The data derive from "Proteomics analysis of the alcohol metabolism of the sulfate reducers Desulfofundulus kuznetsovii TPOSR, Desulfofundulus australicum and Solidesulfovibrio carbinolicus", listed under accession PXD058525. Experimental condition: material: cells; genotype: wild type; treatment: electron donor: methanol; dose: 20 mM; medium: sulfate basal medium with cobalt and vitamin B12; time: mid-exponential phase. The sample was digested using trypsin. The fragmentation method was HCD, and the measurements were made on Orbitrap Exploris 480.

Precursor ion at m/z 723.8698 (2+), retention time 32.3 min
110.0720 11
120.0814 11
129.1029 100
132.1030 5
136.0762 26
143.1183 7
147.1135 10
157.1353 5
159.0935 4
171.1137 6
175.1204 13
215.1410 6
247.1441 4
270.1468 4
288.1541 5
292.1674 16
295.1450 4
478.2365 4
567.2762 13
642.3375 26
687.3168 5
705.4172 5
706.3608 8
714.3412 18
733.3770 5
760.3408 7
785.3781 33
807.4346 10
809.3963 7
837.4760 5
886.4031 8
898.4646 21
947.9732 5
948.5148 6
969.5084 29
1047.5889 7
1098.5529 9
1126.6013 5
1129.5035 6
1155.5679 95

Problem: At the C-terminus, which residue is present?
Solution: Arginine, written R.

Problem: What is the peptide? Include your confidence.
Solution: YKGEALAFFMNR (confident)

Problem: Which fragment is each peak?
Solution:
120.0814	imm(F)
136.0762	imm(Y)
175.1204	y1
292.1674	b2
295.1450	int(FF)
478.2365	b4
567.2762	y4
642.3375	y11(2+)
714.3412	y5
785.3781	y6
898.4646	y7
969.5084	y8
1098.5529	y9
1155.5679	y10

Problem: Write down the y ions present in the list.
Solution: y1, y4, y5, y6, y7, y8, y9, y10 and y11.

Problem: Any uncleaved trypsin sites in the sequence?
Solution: 1 missed, following K2.